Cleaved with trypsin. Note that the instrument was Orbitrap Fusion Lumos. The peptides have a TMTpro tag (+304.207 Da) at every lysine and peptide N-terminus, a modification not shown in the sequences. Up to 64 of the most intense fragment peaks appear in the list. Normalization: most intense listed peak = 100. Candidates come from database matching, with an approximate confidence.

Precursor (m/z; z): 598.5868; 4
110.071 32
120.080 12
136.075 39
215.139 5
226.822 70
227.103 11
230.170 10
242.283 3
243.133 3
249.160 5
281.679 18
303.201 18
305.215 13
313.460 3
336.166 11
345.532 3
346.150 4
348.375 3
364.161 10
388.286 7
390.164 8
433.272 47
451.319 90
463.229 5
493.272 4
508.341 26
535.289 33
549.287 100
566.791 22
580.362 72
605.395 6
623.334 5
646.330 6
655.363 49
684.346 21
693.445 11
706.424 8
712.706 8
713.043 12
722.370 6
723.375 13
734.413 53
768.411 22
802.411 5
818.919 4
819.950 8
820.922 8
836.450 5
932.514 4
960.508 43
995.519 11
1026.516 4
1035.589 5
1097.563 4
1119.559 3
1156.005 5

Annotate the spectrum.
451.319 -> y1 | 580.362 -> y2 | 693.445 -> y3 | 433.272 -> b1 | 734.413 -> b4 | 960.508 -> b6 | 1097.563 -> b7 | 549.287 -> b7++ | 655.363 -> b9++ | 768.411 -> b11++ | 281.679 -> y2-H2O++ | 932.514 -> a6 | 215.139 -> internal-LE-CO | 227.103 -> internal-PE | 243.133 -> internal-LE | 346.150 -> internal-PEH-H2O | 364.161 -> internal-PEH | 390.164 -> internal-PEY | 463.229 -> internal-PEHV | 110.071 -> immonium H | 120.080 -> immonium F | 136.075 -> immonium Y | 305.215 -> intact tag

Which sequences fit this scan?
QPGFPEHVLPEYLEK - 99%